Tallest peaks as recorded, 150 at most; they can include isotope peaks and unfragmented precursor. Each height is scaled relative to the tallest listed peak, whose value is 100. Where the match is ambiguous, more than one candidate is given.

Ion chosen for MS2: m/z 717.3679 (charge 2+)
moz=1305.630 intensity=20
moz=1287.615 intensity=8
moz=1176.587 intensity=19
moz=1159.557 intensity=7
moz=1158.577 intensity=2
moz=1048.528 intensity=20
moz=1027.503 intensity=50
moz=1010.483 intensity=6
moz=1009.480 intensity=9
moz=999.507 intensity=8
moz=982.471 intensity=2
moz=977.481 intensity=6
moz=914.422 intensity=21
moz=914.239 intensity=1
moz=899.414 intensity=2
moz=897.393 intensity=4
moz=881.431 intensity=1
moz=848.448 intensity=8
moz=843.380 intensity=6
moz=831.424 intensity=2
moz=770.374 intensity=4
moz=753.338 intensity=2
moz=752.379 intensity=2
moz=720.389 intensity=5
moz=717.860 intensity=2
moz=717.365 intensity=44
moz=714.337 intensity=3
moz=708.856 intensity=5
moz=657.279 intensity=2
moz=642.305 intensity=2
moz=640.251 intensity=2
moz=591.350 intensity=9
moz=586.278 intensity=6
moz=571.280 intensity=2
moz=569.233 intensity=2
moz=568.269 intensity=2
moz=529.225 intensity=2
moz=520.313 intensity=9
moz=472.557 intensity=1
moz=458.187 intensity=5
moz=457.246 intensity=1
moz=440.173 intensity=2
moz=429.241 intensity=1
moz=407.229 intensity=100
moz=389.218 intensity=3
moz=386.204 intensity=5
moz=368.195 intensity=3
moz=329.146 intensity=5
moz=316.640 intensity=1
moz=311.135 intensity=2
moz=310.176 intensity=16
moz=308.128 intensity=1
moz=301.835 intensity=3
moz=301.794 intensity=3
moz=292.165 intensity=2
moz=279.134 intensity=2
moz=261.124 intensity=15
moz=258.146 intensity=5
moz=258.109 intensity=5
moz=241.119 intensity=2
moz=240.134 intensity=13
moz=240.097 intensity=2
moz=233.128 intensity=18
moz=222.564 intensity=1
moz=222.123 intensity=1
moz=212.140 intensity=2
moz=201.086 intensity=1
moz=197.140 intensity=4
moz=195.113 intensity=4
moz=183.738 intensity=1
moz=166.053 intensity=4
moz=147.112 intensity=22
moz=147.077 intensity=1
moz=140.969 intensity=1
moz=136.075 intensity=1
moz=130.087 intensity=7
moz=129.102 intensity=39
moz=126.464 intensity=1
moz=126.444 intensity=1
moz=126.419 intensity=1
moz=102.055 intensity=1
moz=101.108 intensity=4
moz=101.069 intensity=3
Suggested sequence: KEQAEQEALPYK [confident, 99%]
Theoretical neutral mass: 1432.7198 Da | Precursor error: +1.0 ppm | Matched intensity: 90% | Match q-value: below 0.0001 | Protein match: Nuclear movement protein nudC (SMACR_05775, A0A8S8ZL94) | Peptide ends: one end was not made by the enzyme
Ions assigned:
101.069,Q immonium
101.108,a1
102.055,E immonium
129.102,y1-H2O
130.087,y1-NH3
136.075,Y immonium
147.112,y1
201.086,internal-AE
233.128,internal-PY-CO
240.097,internal-EQ-H2O
240.134,b2-H2O
241.119,b2-NH3
258.109,internal-EQ
258.146,b2
261.124,internal-PY
292.165,y2-H2O
310.176,y2
311.135,internal-EQA-H2O
329.146,internal-EQA
368.195,b3-H2O
386.204,b3
389.218,y3-H2O
407.229,y3
429.241,a4
457.246,b4
458.187,internal-EQAE
520.313,y4
568.269,b5-H2O
586.278,b5
591.350,y5
708.856,parent-NH3 2+
714.337,b6
717.365,parent 2+
717.860,parent 2+ 13C
720.389,y6
831.424,y7-NH3
843.380,b7
848.448,y7
897.393,b8-NH3
914.422,b8
977.481,y8
999.507,a9
1009.480,b9-H2O
1010.483,b9-H2O 13C
1027.503,b9
1048.528,y9
1158.577,y10-H2O
1159.557,y10-NH3
1176.587,y10
1287.615,b11
1305.630,y11

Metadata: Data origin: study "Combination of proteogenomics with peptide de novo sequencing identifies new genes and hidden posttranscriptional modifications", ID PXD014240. Sampled organism(s): Sordaria macrospora. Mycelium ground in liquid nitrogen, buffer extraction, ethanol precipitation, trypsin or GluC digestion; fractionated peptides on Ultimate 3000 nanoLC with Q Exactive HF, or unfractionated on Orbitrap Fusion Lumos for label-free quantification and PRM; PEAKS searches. The sample: strain: R19027 (wild type); genotype: wild type; genome: PRJNA391581; material: mycelium; time: 7 days; medium: BMM liquid medium; method: trypsin digestion, pH 8. Proteolysis: trypsin.